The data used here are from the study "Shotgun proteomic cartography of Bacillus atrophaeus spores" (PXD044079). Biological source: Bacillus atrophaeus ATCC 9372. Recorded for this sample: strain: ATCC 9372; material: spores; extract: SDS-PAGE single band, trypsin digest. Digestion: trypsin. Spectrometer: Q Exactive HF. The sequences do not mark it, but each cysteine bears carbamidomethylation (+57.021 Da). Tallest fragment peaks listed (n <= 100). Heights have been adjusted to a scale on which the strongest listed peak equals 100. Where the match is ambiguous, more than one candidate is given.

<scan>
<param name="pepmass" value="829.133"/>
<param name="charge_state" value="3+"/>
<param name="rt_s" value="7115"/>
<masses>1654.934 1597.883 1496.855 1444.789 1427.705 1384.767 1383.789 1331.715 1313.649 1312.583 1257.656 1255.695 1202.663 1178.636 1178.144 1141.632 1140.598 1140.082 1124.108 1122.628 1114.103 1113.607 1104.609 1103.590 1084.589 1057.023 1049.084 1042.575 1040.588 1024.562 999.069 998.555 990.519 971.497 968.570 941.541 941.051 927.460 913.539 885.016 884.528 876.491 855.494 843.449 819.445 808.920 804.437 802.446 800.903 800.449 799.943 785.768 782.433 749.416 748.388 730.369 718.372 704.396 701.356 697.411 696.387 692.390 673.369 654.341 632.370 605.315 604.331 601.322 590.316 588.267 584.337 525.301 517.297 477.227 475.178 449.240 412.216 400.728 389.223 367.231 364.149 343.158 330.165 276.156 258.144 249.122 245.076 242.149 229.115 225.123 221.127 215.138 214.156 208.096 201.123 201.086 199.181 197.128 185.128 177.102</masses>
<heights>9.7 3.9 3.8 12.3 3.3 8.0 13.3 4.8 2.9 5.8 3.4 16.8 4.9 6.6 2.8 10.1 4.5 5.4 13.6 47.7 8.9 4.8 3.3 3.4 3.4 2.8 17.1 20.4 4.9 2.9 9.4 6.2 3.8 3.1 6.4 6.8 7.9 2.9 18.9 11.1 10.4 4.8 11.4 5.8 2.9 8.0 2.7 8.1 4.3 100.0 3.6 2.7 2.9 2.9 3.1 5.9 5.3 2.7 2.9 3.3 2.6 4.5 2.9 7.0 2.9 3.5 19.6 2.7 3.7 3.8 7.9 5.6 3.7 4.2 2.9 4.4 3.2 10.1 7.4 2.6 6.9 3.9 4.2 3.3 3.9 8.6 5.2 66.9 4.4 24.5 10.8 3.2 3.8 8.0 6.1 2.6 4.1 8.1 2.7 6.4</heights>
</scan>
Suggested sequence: LQFTDILGTIKNVEIPVSQLEK [0.99]
Modifications: none
Matched intensity: 67%
Backbone bonds with an ion: 17 of 21
Protein's organism: Bacillus atrophaeus
Order not shown by the fragments: L1-Q2, G8-T9, P16-V17, E21-K22
Assigned peaks:
internal PV: 197.13
a2: 214.16
internal TI: 215.14
internal FT-CO: 221.13
b2-NH3: 225.12
b2: 242.15
internal FT: 249.12
y2-H2O: 258.14
y2: 276.16
internal TDI: 330.17
internal NVE: 343.16
internal FTD: 364.15
b3: 389.22
y7++: 400.73
internal PVSQ: 412.22
y4: 517.30
internal PVSQL: 525.30
b5-NH3: 588.27
y5: 604.33
internal PVSQLE: 654.34
y12++: 692.39
b6-NH3: 701.36
b6: 718.37
y7-H2O: 782.43
y7: 800.45
y15-NH3++: 819.45
y16++: 884.53
y8: 913.54
y17++: 941.05
b17++: 941.54
y18++: 998.56
y9-H2O: 1024.56
b19-NH3++: 1040.59
y9: 1042.58
b19++: 1049.08
b10-H2O: 1084.59
y20-H2O++: 1113.61
y20-NH3++: 1114.10
y20++: 1122.63
y10: 1141.63
y21-NH3++: 1178.14
y21-NH3++ 13C: 1178.64
y11: 1255.70
y12: 1383.79
y13: 1496.86
y15: 1654.93